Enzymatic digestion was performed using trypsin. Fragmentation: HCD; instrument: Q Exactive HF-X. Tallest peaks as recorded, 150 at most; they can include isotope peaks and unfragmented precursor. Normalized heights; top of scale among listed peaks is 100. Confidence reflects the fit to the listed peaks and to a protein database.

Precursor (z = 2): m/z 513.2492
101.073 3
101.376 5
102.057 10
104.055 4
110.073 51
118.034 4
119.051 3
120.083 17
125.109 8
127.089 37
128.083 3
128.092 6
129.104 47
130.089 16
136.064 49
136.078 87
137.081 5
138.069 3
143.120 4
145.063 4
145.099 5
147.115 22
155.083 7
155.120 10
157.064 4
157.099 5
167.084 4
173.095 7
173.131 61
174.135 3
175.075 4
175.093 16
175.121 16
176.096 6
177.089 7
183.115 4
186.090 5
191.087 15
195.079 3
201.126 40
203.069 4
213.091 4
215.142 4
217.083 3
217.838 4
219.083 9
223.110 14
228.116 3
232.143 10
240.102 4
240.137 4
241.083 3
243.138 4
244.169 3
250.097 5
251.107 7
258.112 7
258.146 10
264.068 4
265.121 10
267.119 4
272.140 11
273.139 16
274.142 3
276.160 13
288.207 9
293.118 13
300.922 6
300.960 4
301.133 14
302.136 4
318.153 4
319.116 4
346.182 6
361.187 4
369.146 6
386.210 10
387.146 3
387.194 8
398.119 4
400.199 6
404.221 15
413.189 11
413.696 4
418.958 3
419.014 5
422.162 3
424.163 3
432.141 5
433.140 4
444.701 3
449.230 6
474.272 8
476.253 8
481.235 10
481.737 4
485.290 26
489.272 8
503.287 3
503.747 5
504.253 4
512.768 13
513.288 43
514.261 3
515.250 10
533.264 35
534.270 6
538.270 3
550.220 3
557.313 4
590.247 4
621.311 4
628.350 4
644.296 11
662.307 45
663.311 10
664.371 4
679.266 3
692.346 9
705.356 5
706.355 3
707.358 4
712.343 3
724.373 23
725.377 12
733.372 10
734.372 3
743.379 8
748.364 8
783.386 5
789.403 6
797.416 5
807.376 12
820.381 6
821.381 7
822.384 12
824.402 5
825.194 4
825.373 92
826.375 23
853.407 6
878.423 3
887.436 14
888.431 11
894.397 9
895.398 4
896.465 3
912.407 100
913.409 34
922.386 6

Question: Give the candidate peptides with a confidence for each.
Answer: LSYEEQEK, probability 0.99

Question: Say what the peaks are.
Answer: {"147.115": "y1", "276.160": "y2", "404.221": "y3", "533.264": "y4", "662.307": "y5", "825.373": "y6", "413.189": "y6^2+", "912.407": "y7", "201.126": "b2", "129.104": "y1-H2O", "130.089": "y1-NH3", "258.146": "y2-H2O", "386.210": "y3-H2O", "387.194": "y3-NH3", "515.250": "y4-H2O", "644.296": "y5-H2O", "894.397": "y7-H2O", "183.115": "b2-H2O", "346.182": "b3-H2O", "173.131": "a2", "223.110": "int SY-CO", "240.102": "int EQ-H2O", "251.107": "int SY", "258.112": "int EQ", "265.121": "int YE-CO", "293.118": "int YE", "422.162": "int YEE", "550.220": "int YEEQ", "101.073": "imm(Q)", "102.057": "imm(E)", "136.078": "imm(Y)", "137.081": "imm(Y) isotope", "174.135": "a2 isotope", "534.270": "y4 isotope", "663.311": "y5 isotope", "826.375": "y6 isotope", "895.398": "y7-H2O isotope", "913.409": "y7 isotope"}
Likely also present: M(+15.99)ADAM(+15.99)IEGR, 2+, precursor 513.23. Ions: y1 175.121, b2 219.083, y2 232.143, y3 361.187, y4 474.272, y5 621.311, y6 692.346, y7 807.376